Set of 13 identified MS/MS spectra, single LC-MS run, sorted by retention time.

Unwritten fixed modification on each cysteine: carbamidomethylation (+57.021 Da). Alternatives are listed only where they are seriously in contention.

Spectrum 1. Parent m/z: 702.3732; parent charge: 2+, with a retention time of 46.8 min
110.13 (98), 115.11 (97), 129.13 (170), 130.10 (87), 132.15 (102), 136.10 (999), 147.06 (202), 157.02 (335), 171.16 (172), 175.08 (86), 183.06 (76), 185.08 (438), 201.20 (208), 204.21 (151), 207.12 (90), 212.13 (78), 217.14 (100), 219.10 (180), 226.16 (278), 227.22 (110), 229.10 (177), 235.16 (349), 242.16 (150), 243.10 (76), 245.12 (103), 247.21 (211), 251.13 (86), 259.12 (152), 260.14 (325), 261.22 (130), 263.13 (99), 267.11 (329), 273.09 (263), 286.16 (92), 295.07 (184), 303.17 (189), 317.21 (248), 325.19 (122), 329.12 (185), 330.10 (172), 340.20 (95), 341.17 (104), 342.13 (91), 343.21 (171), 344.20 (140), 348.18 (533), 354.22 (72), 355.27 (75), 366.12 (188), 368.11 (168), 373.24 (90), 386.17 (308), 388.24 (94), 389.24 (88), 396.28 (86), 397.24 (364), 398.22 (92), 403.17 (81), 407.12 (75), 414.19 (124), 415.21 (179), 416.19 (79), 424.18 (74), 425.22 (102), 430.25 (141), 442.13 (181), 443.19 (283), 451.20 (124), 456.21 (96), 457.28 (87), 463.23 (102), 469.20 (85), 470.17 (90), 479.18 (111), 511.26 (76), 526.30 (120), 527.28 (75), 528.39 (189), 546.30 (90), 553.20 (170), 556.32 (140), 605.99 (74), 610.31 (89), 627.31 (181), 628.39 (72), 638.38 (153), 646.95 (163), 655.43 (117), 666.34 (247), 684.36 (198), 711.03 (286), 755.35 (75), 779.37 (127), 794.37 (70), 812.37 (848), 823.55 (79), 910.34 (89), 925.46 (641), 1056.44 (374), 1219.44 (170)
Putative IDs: {"IAYMLGQTEHLK": "99%"}
From protein: Putative HD domain protein (SPN3US_0251, G5DEZ4) | Organism: Salmonella phage | Order not fixed by the main ion series: I1-A2
Fragment matches: Imm-H (110.13), Imm-Y (136.10), y1 (147.06), a2 (157.02), b2 (185.08), y2-H2O (242.16), y2 (260.14), b3 (348.18), y3 (397.24), y3 13C (398.22), y7++ (407.12), a4 (451.20), y8++ (463.23), b4 (479.18), y4 (526.30), y5-NH3 or y10++ (610.31), y5 (627.31), y5 13C (628.39), y6 (755.35), y7-H2O (794.37), y7 (812.37), y8 (925.46), y9 (1056.44), y10 (1219.44)

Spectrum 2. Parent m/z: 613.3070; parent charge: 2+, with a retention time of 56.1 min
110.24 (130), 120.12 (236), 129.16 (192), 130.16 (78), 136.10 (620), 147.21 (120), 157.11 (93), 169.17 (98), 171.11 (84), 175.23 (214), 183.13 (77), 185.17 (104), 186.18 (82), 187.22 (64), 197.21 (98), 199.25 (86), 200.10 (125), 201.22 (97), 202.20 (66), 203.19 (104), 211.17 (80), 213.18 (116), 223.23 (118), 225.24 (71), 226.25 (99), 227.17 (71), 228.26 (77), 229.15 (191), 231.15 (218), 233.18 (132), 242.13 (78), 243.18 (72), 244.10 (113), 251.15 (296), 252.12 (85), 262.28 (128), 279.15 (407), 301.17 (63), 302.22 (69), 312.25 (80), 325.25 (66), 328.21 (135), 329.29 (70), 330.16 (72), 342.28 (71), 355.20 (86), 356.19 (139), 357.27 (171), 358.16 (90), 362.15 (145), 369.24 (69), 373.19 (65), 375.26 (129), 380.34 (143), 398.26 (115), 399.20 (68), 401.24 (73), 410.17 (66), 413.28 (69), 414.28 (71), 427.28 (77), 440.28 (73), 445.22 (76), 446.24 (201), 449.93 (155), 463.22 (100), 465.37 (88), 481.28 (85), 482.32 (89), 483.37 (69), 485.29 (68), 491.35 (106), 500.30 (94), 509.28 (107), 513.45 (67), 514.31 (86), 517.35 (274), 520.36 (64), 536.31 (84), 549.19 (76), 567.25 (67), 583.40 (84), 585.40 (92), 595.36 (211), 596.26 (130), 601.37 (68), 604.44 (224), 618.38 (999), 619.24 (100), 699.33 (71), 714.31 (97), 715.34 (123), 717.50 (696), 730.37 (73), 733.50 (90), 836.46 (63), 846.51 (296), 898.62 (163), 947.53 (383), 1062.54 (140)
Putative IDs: {"YDTEVTAALSR": "99%"}
From protein: UvsX protein (SPN3US_0216, G5DEV9) | Organism: Salmonella phage | Order not fixed by the main ion series: none
Fragment matches: y1-H2O (157.11), y1 (175.23), a2 (251.15), y2 (262.28), b2 (279.15), y3-H2O (357.27), b3-H2O (362.15), y3 (375.26), y4 (446.24), a4 (481.28), y5-NH3 (500.30), b4 (509.28), y5 (517.35), y6-NH3 (601.37), prec-H2O++ (604.44), y6 (618.38), y6 13C (619.24), y7 (717.50), y8 (846.51), y9 (947.53), y10 (1062.54)

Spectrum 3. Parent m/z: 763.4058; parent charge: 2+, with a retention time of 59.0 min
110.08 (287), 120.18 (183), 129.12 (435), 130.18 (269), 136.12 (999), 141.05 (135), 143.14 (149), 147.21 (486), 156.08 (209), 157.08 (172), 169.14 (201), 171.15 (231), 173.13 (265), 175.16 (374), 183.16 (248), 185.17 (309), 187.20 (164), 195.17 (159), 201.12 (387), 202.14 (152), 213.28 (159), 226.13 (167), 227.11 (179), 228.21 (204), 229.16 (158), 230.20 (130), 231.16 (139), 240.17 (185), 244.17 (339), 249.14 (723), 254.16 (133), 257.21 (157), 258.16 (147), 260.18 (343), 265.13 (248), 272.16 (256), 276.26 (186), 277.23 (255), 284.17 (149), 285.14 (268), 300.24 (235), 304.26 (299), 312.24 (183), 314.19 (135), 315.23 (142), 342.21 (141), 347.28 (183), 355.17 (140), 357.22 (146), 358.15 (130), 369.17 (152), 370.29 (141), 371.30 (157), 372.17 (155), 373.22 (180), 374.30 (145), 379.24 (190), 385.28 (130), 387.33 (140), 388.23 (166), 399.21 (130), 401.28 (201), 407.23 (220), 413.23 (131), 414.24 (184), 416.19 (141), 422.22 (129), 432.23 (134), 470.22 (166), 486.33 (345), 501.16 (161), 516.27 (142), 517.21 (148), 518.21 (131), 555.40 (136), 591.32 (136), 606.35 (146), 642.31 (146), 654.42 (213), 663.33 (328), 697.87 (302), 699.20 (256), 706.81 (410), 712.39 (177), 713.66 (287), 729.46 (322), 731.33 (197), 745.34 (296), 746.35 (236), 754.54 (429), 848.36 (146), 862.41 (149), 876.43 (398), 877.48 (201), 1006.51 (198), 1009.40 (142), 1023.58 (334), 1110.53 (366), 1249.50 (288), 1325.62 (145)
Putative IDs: {"ISGGTSFFSRPEIK": "99%"}
Order not fixed by the main ion series: P11-E12
Fragment matches: Imm-F (120.18), y1-H2O (129.12), y1 (147.21), a2 (173.13), b2-H2O (183.16), b2 (201.12), b3-H2O (240.17), b3 (258.16), y2 (260.18), b4 (315.23), a5 (388.23), b5 (416.19), y4 (486.33), y10++ (606.35), y5 (642.31), y12++ (663.33), y13++ (706.81), y6-NH3 (712.39), y6 (729.46), prec-H2O++ (754.54), y7 (876.43), y7 13C (877.48), y8-NH3 (1006.51), y8 (1023.58), y9 (1110.53), y12 (1325.62)

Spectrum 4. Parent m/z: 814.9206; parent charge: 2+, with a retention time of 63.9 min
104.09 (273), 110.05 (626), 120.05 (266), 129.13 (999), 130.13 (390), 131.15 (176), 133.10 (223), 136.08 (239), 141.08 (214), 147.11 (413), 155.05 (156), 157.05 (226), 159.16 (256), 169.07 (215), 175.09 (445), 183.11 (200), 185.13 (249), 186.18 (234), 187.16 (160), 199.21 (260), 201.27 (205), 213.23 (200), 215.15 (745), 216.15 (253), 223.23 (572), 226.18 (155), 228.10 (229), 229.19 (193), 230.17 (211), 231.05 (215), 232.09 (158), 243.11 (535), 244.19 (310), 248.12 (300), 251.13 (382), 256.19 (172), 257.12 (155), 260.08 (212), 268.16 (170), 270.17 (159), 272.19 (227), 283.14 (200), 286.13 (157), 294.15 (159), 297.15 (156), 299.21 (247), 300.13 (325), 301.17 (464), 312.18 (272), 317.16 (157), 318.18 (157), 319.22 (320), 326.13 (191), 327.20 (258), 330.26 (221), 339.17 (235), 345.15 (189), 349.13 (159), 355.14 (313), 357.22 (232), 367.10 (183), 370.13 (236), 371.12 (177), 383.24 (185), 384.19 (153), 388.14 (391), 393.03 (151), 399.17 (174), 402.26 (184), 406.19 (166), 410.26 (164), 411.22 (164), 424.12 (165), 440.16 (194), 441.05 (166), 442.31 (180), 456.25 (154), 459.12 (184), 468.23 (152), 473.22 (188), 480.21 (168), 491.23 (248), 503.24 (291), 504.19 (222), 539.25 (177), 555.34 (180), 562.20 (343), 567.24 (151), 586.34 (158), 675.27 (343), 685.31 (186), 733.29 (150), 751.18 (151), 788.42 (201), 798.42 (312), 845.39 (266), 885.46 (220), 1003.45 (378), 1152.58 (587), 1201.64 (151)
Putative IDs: {"CSASAPGLSPDIAAALK": "99%"}
Order not fixed by the main ion series: C1-S2, P6-L8, P10-D11
Fragment matches: y1-H2O (129.13), a1 (133.10), y1 (147.11), b2-H2O (230.17), b2 (248.12), y2 (260.08), b3-H2O (301.17), b3 (319.22), b4-H2O (388.14), y4 (402.26), b4 (406.19), y5-NH3 (456.25), b5-H2O (459.12), y5 (473.22), y6 (586.34), y8 (798.42), y9 (885.46), y12 (1152.58)

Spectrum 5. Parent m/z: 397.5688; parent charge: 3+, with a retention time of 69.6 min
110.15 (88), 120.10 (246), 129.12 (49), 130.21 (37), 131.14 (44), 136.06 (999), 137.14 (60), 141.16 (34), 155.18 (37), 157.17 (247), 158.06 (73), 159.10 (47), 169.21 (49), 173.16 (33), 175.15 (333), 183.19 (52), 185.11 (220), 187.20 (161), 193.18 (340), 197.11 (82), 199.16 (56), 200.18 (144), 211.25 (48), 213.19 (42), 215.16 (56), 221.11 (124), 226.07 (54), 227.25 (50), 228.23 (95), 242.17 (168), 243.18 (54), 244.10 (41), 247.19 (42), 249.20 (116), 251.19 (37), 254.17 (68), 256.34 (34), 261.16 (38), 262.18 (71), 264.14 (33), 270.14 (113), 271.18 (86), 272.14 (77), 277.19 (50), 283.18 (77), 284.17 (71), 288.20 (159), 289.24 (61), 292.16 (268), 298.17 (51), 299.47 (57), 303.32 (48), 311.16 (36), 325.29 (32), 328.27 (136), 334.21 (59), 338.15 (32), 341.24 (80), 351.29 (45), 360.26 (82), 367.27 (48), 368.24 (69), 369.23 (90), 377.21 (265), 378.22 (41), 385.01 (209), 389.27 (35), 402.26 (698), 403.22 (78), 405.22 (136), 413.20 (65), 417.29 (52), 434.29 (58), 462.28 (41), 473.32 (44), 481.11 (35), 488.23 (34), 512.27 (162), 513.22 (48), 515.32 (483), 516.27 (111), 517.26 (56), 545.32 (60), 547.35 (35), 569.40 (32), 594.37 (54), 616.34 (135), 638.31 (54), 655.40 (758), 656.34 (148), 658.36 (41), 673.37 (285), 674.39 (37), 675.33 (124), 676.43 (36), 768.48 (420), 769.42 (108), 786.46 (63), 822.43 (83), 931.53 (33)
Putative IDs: {"IAGYLGTLNLR": "99%"}
From protein: Uncharacterized protein (SPN3US_0022, G5DEB5) | Organism: Salmonella phage | Order not fixed by the main ion series: I1-A2
Fragment matches: Imm-Y (136.06), a2 (157.17), y1 (175.15), b2 (185.11), b3 (242.17), y2-H2O (270.14), y2 (288.20), y6-H2O++ (328.27), a4 (377.21), y3 (402.26), y3 13C (403.22), b4 (405.22), y4 (515.32), y4 13C (516.27), y5 (616.34), b7-H2O (658.36), y6 (673.37), y6 13C (674.39), y7 (786.46)

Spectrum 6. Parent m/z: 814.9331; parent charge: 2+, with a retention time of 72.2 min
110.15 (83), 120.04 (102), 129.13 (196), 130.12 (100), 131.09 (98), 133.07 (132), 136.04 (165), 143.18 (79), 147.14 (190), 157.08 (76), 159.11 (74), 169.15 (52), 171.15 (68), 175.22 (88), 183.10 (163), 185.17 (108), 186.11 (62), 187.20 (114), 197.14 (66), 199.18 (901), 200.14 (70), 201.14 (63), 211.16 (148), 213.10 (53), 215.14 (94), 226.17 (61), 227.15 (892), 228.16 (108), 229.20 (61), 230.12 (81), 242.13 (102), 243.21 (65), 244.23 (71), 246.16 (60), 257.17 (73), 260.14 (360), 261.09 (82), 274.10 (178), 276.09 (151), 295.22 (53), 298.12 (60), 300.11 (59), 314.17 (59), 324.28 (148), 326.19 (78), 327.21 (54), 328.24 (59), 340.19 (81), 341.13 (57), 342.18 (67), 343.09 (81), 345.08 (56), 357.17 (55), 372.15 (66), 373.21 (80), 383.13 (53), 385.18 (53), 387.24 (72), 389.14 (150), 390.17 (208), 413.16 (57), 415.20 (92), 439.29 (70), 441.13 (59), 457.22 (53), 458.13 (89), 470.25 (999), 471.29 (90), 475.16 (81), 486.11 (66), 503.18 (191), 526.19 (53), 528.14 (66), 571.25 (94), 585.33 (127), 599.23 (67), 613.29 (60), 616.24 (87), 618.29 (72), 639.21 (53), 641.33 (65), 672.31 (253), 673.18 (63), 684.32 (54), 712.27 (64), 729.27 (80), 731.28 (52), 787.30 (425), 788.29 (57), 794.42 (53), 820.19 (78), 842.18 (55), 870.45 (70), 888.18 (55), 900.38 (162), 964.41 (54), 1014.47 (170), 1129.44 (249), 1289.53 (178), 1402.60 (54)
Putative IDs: {"LLICDNIDSDPILK": "99%"}
Order not fixed by the main ion series: none
Fragment matches: y1-H2O (129.13), y1 (147.14), a2 (199.18), b2 (227.15), y2-H2O (242.13), y2 (260.14), b3 (340.19), y3 (373.21), y4 (470.25), y4 13C (471.29), y5 (585.33), y6 (672.31), y6 13C (673.18), b6-NH3 (712.27), b6 (729.27), y7 (787.30), y7 13C (788.29), y8 (900.38), y9 (1014.47), y10 (1129.44), y11 (1289.53), y12 (1402.60)

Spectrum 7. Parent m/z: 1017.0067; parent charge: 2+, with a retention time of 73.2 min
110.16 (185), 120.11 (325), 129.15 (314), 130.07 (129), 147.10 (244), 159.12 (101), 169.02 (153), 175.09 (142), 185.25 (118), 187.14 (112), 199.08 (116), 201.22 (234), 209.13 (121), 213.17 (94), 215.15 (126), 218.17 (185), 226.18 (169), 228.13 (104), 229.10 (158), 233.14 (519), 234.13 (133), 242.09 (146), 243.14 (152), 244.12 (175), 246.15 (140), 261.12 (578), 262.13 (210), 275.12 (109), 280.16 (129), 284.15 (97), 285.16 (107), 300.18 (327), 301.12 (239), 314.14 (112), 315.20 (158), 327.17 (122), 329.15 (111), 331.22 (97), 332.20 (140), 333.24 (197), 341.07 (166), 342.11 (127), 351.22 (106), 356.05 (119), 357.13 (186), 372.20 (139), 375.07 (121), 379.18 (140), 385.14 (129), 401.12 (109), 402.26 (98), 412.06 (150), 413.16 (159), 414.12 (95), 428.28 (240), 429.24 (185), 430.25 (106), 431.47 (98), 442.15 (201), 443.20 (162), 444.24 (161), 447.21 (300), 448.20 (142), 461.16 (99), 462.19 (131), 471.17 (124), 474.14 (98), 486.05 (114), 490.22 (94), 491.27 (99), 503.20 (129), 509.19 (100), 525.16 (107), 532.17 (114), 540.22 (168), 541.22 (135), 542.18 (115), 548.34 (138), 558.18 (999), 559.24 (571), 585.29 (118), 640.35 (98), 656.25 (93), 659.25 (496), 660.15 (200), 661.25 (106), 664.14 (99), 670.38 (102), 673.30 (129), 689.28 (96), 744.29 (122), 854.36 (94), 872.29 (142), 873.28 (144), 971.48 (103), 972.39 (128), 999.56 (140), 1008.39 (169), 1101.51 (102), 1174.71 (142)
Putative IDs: {"FLADIQNMEVNVTPQDAK": "99%"}
Order not fixed by the main ion series: F1-L2, I5-Q6, N7-E9, N11-V12
Fragment matches: y1-H2O (129.15), y1 (147.10), y2 (218.17), a2 (233.14), b2-H2O (243.14), b2 (261.12), b3-H2O (314.14), y3-H2O or b3-NH3 (315.20), b3 (332.20), y3 (333.24), b4 (447.21), y4 (461.16), y5-H2O (540.22), y5 (558.18), y6 (659.25), y6 13C (660.15), b6-H2O (670.38), y12++ (673.30), y8 (872.29), y9 (971.48)

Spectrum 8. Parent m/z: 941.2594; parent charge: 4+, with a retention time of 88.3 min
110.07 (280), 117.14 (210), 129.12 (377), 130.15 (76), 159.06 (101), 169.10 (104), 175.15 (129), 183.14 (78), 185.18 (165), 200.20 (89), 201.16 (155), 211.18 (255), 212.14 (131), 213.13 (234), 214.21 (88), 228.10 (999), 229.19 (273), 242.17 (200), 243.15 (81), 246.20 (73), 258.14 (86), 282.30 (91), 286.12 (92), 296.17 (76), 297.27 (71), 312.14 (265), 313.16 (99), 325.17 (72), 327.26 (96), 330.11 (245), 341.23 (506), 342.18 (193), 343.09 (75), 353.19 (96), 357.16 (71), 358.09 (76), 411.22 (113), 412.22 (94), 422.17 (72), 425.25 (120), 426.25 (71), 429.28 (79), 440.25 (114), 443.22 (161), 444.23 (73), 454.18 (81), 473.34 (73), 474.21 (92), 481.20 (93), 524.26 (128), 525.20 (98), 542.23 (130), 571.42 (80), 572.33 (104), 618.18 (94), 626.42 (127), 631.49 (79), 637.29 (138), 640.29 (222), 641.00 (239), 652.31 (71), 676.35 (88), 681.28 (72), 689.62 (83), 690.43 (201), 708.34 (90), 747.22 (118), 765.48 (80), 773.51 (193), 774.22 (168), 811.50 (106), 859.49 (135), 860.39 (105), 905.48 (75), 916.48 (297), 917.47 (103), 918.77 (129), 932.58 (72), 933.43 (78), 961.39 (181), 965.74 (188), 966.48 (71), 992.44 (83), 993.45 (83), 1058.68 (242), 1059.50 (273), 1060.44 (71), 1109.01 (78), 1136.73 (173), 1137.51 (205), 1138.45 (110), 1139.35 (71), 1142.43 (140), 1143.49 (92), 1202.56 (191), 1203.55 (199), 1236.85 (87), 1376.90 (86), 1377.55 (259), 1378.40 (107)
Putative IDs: {"VQLVETVIKPALAQGVWVIGDRHDLSTQAYQGGGR": "99%"}
Order not fixed by the main ion series: V1-Q2, E5-K9, P10-Q14, G15-V16, G20-D21, R22-D24, L25-Q28, Q31-G34
Fragment matches: Imm-H (110.07), Imm-W (159.06), y1 (175.15), a2 (200.20), b2 (228.10), b3 (341.23), b4-H2O (422.17), b4 (440.25), y5 (474.21), y6 (637.29), b6-H2O (652.31), y7 (708.34), y14++ (773.51), y16++ (859.49), y18++ (965.74), b18++ (966.48), y19++ (1058.68), b21++ (1109.01), y21++ (1136.73), y11 (1137.51), y11 13C (1138.45), y26++ (1376.90)

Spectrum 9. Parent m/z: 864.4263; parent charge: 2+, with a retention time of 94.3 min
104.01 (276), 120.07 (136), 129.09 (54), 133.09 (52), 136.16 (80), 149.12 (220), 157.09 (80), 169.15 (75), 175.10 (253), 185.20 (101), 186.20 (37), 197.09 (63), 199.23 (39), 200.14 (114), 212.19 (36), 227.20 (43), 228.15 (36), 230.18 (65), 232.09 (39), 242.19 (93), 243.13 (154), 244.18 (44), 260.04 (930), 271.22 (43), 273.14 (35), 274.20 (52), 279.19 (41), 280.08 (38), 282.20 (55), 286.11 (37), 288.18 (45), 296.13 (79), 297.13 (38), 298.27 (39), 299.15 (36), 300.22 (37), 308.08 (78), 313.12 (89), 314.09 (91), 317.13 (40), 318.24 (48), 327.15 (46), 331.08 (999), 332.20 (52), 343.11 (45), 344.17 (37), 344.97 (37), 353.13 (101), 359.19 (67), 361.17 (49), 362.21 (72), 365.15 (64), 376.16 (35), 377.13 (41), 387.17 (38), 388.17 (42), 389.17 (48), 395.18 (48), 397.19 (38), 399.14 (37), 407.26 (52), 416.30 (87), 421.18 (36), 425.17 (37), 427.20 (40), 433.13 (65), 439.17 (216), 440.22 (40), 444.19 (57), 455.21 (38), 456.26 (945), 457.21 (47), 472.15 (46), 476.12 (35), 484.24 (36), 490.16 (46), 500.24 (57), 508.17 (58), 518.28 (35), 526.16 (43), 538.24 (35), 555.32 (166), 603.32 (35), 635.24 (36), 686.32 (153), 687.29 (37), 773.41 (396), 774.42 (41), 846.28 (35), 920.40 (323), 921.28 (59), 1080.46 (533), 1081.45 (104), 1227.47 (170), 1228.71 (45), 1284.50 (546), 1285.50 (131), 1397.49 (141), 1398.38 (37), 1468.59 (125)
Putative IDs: {"MQALGFCFSMVPAIR": "99%"}
Order not fixed by the main ion series: M1-Q2
Fragment matches: Imm-F (120.07), y1-H2O (157.09), y1 (175.10), a2 (232.09), b2-NH3 (243.13), b2 (260.04), y2 (288.18), b3-H2O (313.12), b3-NH3 (314.09), b3 (331.08), y3 (359.19), y7++ (387.17), a4 (416.30), b4-NH3 (427.20), y4-NH3 (439.17), y4-NH3 13C (440.22), b4 (444.19), y4 (456.26), y4 13C (457.21), b5-NH3 (484.24), y5-NH3 (538.24), y5 (555.32), y6 (686.32), y6 13C (687.29), y7 (773.41), y7 13C (774.42), y8 (920.40), y8 13C (921.28), y9 (1080.46), y9 13C (1081.45), y10 (1227.47), y11 (1284.50), y11 13C (1285.50), y12 (1397.49), y12 13C (1398.38), y13 (1468.59)

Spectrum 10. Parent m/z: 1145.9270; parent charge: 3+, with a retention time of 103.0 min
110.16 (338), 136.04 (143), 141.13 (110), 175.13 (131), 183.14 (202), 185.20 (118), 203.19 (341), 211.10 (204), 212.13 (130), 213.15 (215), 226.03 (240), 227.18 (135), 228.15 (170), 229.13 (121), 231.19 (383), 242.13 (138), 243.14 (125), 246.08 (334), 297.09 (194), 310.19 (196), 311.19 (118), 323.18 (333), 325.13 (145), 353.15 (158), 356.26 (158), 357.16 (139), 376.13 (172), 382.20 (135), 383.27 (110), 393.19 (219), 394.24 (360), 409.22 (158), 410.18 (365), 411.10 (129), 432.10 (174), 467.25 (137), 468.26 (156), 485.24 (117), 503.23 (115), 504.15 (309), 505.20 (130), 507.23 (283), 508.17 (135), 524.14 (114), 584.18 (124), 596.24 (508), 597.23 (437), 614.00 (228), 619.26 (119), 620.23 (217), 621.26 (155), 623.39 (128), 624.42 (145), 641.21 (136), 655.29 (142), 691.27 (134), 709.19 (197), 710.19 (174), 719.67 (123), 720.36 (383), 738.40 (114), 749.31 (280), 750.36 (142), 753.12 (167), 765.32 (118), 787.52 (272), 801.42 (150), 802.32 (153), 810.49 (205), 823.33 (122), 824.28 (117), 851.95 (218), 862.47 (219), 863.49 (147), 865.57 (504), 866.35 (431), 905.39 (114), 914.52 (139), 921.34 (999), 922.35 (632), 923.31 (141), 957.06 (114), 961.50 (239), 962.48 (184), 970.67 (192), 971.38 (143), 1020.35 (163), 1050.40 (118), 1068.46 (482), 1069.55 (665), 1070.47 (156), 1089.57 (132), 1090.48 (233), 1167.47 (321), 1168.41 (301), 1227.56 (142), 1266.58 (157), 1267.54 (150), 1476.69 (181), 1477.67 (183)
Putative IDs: {"TEPPQALLELVQHPDYQPIVVFPASYAGEAR": "90%"}
Order not fixed by the main ion series: T1-E2, P3-Q17, P18-I19, A24-Y26, G28-E29
Fragment matches: Imm-H (110.16), Imm-Y (136.04), y1 (175.13), y2 (246.08), y4 (432.10), y5 (503.23), a6 or b11++ (596.24), y8 (824.28), y9 (921.34), y9 13C (922.35), b17-H2O++ (971.38), y10 (1068.46), y29+++ (1069.55), y11 (1167.47), y12 (1266.58), y12 13C (1267.54), y14 (1476.69), y14 13C (1477.67)

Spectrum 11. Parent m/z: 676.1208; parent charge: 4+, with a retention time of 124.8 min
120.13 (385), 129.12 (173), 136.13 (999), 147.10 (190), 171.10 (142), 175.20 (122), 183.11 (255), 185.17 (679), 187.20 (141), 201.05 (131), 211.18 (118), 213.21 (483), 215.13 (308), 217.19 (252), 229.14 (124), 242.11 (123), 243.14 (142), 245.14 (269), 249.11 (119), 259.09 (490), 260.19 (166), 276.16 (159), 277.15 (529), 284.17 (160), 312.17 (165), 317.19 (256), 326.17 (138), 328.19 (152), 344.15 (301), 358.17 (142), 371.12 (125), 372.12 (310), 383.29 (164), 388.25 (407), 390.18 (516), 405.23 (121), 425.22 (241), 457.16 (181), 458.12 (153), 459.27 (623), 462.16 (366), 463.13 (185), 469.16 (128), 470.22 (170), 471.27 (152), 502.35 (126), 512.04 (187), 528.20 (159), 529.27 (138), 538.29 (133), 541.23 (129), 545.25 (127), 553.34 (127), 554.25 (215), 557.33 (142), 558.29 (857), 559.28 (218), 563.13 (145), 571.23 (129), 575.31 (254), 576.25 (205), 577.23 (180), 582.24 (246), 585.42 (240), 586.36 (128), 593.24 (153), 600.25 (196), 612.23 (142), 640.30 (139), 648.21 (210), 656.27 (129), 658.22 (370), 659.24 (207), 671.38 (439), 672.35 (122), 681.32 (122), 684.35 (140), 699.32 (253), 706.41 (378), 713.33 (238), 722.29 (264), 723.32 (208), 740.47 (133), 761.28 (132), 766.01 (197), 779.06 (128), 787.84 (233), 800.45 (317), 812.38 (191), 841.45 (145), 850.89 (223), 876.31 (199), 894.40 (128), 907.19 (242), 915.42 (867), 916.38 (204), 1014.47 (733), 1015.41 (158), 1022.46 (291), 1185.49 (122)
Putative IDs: {"EM(+15.99)LPIVDKPMIQYIVDEIVAAGIK": "99%"}
Order not fixed by the main ion series: E1-M2, P4-I5, D7-Q12
Fragment matches: Imm-Y (136.13), y1 (147.10), y2-H2O (242.11), y2-NH3 (243.14), a2 (249.11), b2-H2O (259.09), y2 (260.19), b2 (277.15), y3 (317.19), b3-H2O (372.12), y4 (388.25), b3 (390.18), y5 (459.27), b4-H2O (469.16), y6 (558.29), y6 13C (559.28), b5-H2O (582.24), b5 (600.25), y7 (671.38), y7 13C (672.35), b6-H2O (681.32), b6 (699.32), b12++ (706.41), b13++ (787.84), y8 (800.45), y9 (915.42), y9 13C (916.38), y10 (1014.47), y10 13C (1015.41), b9-NH3 (1022.46)

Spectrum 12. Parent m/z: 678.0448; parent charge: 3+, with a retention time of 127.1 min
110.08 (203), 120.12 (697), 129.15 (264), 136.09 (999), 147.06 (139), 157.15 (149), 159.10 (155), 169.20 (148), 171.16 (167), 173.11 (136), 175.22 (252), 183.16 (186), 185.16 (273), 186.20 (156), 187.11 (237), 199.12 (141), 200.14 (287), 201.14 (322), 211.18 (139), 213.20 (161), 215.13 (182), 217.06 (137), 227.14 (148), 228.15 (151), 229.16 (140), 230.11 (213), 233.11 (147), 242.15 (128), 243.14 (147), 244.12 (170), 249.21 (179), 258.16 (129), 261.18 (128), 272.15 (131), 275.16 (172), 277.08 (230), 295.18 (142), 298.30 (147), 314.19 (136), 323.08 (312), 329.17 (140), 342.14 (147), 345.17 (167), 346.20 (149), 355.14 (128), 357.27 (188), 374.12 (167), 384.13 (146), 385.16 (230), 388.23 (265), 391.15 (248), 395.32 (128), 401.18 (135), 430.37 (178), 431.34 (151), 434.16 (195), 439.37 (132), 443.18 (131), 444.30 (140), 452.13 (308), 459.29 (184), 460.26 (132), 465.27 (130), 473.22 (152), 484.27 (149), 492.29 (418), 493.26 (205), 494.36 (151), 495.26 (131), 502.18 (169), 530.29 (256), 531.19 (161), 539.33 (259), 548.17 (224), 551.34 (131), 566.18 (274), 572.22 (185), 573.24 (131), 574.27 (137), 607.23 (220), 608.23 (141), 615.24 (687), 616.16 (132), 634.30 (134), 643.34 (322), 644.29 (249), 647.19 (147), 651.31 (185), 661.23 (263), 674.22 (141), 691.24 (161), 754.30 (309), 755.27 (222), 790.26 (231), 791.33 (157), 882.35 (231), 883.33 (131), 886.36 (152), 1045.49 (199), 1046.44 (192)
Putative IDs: {"YPIVTMATQAAELALALAGK": "99%"}
Order not fixed by the main ion series: Y1-P2, T5-L13, A18-G19
Fragment matches: Imm-Y (136.09), y1 (147.06), a2 (233.11), b2-H2O (243.14), b2 (261.18), y3 (275.16), b3 (374.12), y4 (388.23), y5 (459.29), b4 (473.22), y6 (572.22), b5 or b11++ (574.27), y7 (643.34)

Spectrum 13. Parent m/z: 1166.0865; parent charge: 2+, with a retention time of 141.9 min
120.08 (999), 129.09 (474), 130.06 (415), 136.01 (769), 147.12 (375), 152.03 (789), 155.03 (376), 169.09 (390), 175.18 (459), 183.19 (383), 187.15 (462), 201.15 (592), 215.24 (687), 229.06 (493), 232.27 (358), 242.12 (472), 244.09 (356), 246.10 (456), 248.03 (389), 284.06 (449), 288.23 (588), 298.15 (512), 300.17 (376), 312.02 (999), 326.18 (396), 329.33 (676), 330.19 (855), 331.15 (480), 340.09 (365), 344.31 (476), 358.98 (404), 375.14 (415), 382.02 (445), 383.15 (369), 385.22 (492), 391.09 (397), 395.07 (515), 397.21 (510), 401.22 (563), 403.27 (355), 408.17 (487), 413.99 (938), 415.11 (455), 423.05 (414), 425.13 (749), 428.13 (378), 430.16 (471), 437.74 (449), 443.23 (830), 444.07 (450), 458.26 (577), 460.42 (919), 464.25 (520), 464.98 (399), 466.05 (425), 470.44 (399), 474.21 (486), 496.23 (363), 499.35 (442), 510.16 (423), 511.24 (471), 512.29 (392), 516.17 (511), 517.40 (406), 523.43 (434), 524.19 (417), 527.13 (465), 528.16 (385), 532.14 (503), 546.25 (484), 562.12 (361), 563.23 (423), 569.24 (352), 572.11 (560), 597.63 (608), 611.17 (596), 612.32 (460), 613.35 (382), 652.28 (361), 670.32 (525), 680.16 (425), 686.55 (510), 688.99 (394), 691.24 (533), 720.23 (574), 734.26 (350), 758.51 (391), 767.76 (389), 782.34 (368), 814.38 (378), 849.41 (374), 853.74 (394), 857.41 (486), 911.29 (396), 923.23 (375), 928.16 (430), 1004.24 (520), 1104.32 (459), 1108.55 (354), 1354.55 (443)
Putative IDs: {"EVTLDALNAMGEGNMVGLLDIR": "90%"}
Order not fixed by the main ion series: E1-V2, D5-V16, G17-L18
Fragment matches: y1 (175.18), a2 (201.15), b2 (229.06), y2 (288.23), b3 (330.19), y3 (403.27), b4 (443.23), y4 (516.17), y6 (686.55)

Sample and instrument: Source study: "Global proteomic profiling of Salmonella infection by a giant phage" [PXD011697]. Organism(s): Salmonella phage SPN3US. The sample: material: cells; medium: M9CA medium with glucose. The protein sample was treated with trypsin for digestion. Recorded on Orbitrap Fusion Lumos. Expect fragment mass errors of up to 0.5 m/z.